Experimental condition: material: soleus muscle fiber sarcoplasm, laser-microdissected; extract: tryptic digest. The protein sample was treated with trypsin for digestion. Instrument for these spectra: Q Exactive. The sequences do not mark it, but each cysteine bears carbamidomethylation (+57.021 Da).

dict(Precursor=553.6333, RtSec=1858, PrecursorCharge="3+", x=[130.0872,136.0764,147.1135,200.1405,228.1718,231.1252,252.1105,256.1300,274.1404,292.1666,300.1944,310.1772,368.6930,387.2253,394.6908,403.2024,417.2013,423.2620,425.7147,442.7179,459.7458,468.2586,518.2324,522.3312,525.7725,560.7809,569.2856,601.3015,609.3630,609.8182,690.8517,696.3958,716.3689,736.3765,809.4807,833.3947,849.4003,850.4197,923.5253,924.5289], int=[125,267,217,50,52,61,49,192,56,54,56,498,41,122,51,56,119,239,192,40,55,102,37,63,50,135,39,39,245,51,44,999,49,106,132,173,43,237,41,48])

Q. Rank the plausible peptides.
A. VKHNQENISSVLYK (prob. 99%)

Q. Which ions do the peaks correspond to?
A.
147.1135  y1
310.1772  y2
423.2620  y3
522.3312  y4
609.3630  y5
696.3958  y6
809.4807  y7
923.5253  y8
716.3689  y12(2+)
228.1718  b2
736.3765  b6
368.6930  b6(2+)
850.4197  b7
425.7147  b7(2+)
525.7725  b9(2+)
569.2856  b10(2+)
130.0872  y1-17
292.1666  y2-18
833.3947  b7-17
417.2013  b7-17(2+)
560.7809  b10-17(2+)
609.8182  b11-18(2+)
252.1105  internal-HN
256.1300  internal-SSV-18
274.1404  internal-SSV
300.1944  internal-SVL
387.2253  internal-ISSV
136.0764  immonium Y
924.5289  y8 isotope

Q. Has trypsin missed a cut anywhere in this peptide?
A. 1 skipped, after K2.

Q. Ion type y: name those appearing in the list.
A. y1, y2, y3, y4, y5, y6, y7, y8 and y12.

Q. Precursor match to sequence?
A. Taking 553.6335 as the calculated m/z, the error equals -0.4 ppm.

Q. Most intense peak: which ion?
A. At m/z 696.3958 the ion is y6, which denotes the last 6 residues (SSVLYK), charge 1+.